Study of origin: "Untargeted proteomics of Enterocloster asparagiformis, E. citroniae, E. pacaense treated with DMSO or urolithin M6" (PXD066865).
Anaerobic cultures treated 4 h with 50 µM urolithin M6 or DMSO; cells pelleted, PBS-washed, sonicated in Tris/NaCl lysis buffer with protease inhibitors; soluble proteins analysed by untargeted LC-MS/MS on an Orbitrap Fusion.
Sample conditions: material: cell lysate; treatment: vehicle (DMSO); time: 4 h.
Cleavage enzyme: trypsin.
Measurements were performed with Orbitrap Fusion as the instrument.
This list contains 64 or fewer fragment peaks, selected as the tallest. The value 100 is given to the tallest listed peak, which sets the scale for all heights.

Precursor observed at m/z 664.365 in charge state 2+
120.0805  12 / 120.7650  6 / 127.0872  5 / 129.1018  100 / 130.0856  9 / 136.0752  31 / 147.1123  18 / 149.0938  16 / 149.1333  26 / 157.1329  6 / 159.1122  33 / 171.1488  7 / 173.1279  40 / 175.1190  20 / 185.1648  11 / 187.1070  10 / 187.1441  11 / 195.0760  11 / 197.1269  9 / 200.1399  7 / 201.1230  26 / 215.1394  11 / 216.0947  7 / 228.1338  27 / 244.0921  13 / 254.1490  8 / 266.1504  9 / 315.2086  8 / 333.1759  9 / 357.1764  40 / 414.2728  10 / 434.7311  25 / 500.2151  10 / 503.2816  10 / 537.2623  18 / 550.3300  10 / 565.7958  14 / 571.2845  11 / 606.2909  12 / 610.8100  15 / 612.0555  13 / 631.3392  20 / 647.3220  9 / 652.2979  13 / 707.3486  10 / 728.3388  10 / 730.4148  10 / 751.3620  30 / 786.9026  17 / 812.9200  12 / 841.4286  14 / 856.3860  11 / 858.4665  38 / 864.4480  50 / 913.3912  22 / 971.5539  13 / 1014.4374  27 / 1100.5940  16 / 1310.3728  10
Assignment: INEIQVQNIEK - secure, 99%
Mods: none; Calculated mass: 1326.7143 Da; Matched intensity: 30%; Bonds covered: 7 of 10; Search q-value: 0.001; Neutral mass: 1326.715 Da
Fragment ions: 129.1018 is y1-H2O; 357.1764 is b3; 858.4665 is y7; 228.1338 is b2; 631.3392 is y5; 147.1123 is y1; 1100.5940 is y9; 971.5539 is y8; 730.4148 is y6; 503.2816 is y4; 130.0856 is y1-NH3; 200.1399 is a2